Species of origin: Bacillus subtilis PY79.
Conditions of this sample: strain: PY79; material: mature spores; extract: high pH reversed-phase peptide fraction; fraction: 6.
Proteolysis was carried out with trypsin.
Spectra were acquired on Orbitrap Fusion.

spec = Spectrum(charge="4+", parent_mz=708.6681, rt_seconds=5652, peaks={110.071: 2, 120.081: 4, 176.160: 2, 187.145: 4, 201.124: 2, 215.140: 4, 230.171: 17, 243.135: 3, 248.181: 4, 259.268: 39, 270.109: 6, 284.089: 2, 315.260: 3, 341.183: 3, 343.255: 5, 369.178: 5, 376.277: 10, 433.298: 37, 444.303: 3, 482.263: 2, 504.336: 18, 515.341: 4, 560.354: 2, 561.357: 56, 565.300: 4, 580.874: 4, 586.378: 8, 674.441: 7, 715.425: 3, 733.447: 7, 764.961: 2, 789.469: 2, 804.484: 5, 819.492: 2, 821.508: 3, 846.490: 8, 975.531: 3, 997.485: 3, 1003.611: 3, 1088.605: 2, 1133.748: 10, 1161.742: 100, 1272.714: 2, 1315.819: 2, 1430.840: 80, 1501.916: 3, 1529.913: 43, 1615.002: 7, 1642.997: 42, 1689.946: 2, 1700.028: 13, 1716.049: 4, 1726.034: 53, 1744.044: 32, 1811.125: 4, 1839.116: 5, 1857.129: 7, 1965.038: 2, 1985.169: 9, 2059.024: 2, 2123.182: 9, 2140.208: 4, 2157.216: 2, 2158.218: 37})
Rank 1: (tmt)-LTAAFAK(tmt)PGDVLTLEGDLGAGK(tmt) - very high, 99%
Molecular formula: C120[13C]12H218N27[15N]3O37
Calculated mass: 2830.6413 Da
Precursor mass error: +0.7 ppm
Matched intensity: 83%
Bond coverage: 20 of 21
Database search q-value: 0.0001
Protein match: tRNA threonylcarbamoyladenosine biosynthesis protein TsaE (tsaE, O05515)
Location: 20-41
Species: Bacillus subtilis
Precursor neutral mass: 2830.643 Da
Order taken from the database: P8-G9
What each peak is: b7 = 1161.742, b10 = 1430.840, y4 = 561.357, b13-H2O = 1726.034, b11 = 1529.913, b12 = 1642.997, b17 = 2158.218, y2 = 433.298, b13 = 1744.044, y3 = 504.336, cleaved tag = 230.171, y1 = 376.277, a7 = 1133.748, b4 = 586.378, y7 = 846.490, y5 = 674.441, a12 = 1615.002, b5 = 733.447, b14 = 1857.129, int. PGD = 270.109, b1 = 343.255, b14-H2O = 1839.116, int. PGDV = 369.178, b6 = 804.484, b3 = 515.341, a13 = 1716.049, b17-H2O = 2140.208, int. LT = 215.140, imm. F = 120.081, int. LT-CO = 187.145, b2 = 444.303, a11 = 1501.916, y8 = 975.531, a1 = 315.260, int. LE = 243.135, y6 = 789.469, b9 = 1315.819, int. PGDVL = 482.263